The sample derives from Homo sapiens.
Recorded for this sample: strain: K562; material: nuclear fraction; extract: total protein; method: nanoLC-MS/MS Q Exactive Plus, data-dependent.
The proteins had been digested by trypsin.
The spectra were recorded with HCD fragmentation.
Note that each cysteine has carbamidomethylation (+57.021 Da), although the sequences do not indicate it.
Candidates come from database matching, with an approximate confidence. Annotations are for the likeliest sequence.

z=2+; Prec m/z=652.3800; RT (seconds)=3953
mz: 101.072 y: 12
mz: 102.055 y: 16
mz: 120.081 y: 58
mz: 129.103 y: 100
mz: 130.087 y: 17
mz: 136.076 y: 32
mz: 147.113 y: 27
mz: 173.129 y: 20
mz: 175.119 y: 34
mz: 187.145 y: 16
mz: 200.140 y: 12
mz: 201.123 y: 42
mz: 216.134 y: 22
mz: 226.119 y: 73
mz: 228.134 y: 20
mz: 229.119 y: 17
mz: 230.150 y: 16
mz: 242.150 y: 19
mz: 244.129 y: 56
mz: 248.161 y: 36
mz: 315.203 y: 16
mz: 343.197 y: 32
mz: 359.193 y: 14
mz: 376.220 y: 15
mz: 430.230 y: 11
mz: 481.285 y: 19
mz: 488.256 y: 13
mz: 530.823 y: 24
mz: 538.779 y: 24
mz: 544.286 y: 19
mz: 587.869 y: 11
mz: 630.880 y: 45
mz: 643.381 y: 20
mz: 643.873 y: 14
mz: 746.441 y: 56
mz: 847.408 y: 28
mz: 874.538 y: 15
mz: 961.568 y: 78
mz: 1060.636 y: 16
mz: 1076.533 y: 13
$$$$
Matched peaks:
147.113  y1+
248.161  y2+
376.220  y3+
746.441  y7+
874.538  y8+
961.568  y9+
481.285  y9++
1060.636  y10+
530.823  y10++
244.129  b2+
343.197  b3+
430.230  b4+
129.103  y1-H2O+
130.087  y1-NH3+
230.150  y2-H2O+
359.193  y3-NH3+
226.119  b2-H2O+
216.134  a2+
315.203  a3+
643.381  p-H2O++
643.873  p-NH3++
200.140  int VQ-CO
228.134  int VQ
101.072  Q immonium
Best hit: (carb)-SLVSKGTLVQTK
Posterior probability: 99%
Molecular formula: C56H102N16O19
Precursor error: -4.0 ppm
Bonds covered: 7 of 11
Observed mass: 1302.745 Da
Order taken from the database: S1-L2, G6-V9